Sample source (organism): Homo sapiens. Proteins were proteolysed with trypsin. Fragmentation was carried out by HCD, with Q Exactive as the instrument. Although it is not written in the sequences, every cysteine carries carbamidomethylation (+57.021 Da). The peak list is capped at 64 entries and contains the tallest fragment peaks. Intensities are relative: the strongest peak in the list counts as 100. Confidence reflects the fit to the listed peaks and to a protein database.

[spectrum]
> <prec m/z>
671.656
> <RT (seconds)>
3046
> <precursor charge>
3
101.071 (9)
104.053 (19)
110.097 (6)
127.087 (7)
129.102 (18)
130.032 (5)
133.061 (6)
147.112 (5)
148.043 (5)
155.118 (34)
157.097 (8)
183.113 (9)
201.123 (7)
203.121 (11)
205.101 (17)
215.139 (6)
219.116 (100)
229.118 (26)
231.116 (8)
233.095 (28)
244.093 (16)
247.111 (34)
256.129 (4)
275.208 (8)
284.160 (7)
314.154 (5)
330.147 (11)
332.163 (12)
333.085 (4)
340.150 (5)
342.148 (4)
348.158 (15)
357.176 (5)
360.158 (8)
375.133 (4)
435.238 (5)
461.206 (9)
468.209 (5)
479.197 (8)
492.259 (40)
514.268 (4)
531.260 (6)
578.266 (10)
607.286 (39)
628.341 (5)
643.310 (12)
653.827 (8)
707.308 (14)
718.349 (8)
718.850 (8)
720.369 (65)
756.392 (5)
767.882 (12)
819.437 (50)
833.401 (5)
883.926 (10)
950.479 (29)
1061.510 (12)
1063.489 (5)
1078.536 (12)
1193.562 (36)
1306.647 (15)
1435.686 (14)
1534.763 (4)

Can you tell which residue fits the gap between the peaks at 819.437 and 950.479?
The step is 131.042; methionine (M) has residue mass 131.040 and matches it.

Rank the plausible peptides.
1. M[+15.9949]VTMVEIDQMVIDGCKK, 99%

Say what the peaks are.
y1 = 147.112 | y2 = 275.208 | y3 = 435.238 | y4 = 492.259 | y5 = 607.286 | y6 = 720.369 | y7 = 819.437 | y8 = 950.479 | y9 = 1078.536 | y10 = 1193.562 | y11 = 1306.647 | y11^2 = 653.827 | y12 = 1435.686 | y12^2 = 718.349 | y13 = 1534.763 | y13^2 = 767.882 | y14^2 = 833.401 | y15^2 = 883.926 | b2 = 247.111 | b3 = 348.158 | b4 = 479.197 | b5 = 578.266 | b6 = 707.308 | y1-H2O = 129.102 | y9-NH3 = 1061.510 | y9-NH3^2 = 531.260 | b2-CH4SO = 183.113 | b3-CH4SO = 284.160 | b3-H2O = 330.147 | b5-CH4SO = 514.268 | b6-CH4SO = 643.310 | b7-CH4SO = 756.392 | a2 = 219.116 | internal VT = 201.123 | internal MV-CO = 203.121 | internal TM-CO = 205.101 | internal VE = 229.118 | internal MV = 231.116 | internal TM = 233.095 | internal DQ = 244.093 | internal VTM-H2O = 314.154 | internal VTM = 332.163 | internal DGC = 333.085 | internal MVE-H2O = 342.148 | internal IDQ = 357.176 | internal MVE = 360.158 | internal DQM = 375.133 | internal TMVE = 461.206 | imm Q = 101.071 | imm M = 104.053 | y12^2 iso1 = 718.850

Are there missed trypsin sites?
1 skipped, after K16.

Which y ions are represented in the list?
y1, y2, y3, y4, y5, y6, y7, y8, y9, y10, y11, y12, y13, y14 and y15.

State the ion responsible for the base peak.
m/z 219.116: a2, the first 2 residues (MV), charge 1+, minus CO.